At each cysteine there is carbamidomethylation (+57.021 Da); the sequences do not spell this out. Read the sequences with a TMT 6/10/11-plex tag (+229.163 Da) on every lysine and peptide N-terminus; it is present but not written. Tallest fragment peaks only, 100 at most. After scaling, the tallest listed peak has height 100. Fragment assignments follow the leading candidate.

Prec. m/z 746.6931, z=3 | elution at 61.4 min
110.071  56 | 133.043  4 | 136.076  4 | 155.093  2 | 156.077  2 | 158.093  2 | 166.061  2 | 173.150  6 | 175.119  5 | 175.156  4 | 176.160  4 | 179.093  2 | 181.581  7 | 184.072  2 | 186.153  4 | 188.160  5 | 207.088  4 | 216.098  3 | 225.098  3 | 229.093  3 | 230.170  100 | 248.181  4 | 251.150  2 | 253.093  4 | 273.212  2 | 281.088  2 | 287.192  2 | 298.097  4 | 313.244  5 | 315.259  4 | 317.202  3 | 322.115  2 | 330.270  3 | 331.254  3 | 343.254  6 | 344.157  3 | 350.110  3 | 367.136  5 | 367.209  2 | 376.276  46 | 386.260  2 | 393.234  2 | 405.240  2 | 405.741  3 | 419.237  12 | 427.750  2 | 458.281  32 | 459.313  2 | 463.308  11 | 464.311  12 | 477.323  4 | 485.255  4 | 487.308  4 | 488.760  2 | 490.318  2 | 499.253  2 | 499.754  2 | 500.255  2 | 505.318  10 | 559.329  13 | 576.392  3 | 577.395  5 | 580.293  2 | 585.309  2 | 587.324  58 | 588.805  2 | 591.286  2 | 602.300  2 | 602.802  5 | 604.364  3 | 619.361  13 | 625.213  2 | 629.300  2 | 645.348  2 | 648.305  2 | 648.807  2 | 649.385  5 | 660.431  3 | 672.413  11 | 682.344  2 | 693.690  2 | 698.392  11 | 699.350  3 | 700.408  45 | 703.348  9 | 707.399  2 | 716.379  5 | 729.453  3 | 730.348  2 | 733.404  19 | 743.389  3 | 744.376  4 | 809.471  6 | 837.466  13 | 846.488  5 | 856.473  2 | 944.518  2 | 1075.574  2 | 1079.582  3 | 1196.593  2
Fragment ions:
  376.28 y1 +K
  505.32 y2 +E
  619.36 y3 +N
  733.40 y4 +N
  367.21 y4^2+
  846.49 y5 +I
  343.25 b1 +L
  458.28 b2 +D
  587.32 b3 +E
  700.41 b4 +I
  837.47 b5 +H
  419.24 b5^2+
  499.25 b6^2+ +C
  487.31 y2-H2O
  716.38 y4-NH3
  315.26 a1
  559.33 a3
  672.41 a4
  809.47 a5
  229.09 NN internal
  251.15 IH internal
  298.10 HC internal
  110.07 immonium H
  133.04 immonium C(cam)
  230.17 tag ion
  499.75 b6^2+ iso1
  500.26 b6^2+ iso2
Leading candidate: LDEIHCS(ph)NNINNEK
Posterior probability: 99%
Formula: C84[13C]8H151N24[15N]2O34PS
Monoisotopic mass: 2237.0553 Da
Mass error: +0.9 ppm
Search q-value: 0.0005
Organism: Plasmodium falciparum
Observed mass: 2237.057 Da

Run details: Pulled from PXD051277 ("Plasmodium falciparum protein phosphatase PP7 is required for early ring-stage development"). The sample was obtained from Plasmodium falciparum 3D7. Experimental condition: strain: 3D7 DiCre PP7-HA:loxP; material: schizonts (saponin-lysed parasite pellet); medium: RPMI 1640 with Albumax II in human erythrocytes; extract: SMOAC phosphopeptide enrichment, basic reversed-phase fractionation; tmt channels: vehicle (DMSO) vs rapamycin-induced PP7 disruption, 5 each; fraction: fraction 4. Proteins were digested with trypsin. Acquisition: HCD on Orbitrap Eclipse.